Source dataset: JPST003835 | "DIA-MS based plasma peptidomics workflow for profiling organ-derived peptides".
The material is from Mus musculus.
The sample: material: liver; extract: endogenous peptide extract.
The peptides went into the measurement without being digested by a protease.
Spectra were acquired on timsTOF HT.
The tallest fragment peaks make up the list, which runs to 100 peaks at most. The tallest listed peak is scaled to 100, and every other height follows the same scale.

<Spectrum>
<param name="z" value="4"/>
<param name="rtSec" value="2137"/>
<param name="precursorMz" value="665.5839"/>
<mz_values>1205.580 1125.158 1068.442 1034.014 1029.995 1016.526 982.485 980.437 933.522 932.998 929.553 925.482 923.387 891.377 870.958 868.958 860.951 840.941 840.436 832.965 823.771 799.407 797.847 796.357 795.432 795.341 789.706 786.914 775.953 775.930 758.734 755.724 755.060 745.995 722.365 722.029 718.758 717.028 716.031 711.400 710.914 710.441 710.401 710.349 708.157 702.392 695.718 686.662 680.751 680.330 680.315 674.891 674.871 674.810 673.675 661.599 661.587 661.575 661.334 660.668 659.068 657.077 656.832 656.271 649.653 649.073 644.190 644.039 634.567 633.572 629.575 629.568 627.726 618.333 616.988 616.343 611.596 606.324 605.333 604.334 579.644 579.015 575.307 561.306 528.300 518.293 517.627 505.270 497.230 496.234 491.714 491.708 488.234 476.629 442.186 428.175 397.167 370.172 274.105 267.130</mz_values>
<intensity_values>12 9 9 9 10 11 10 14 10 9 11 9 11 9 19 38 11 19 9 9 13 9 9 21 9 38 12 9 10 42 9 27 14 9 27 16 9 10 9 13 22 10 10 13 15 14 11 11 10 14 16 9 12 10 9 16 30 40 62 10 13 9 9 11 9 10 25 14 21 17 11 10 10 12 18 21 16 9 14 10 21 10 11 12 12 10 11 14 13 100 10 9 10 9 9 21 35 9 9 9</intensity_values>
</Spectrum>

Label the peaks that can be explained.
- y4+, 505.270
- y5+, 604.334
- y11++, 674.891
- y12++, 710.401
- y13++, 775.930
- y13+++, 517.627
- y14++, 840.436
- y15++, 868.958
- y15+++, 579.644
- y16++, 932.998
- y17+++, 660.668
- y18++, 1034.014
- y19+++, 722.029
- y20+++, 755.060
- y22++++, 633.572
- b4+, 397.167
- b5+, 496.234
- b7+, 680.315
- b8+, 795.341
- b9+, 923.387
- b10+, 980.437
- b13++, 656.271
- y4-NH3+, 488.234
- precursor-NH3++++, 661.334
- internal PSDQ, 428.175
- precursor-NH3++++ 13C, 661.587
- y19+++ 13C, 722.365

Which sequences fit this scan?
AGHMVPSDQGEMALKMMKLVTKQE
Confidence in the match: 0.99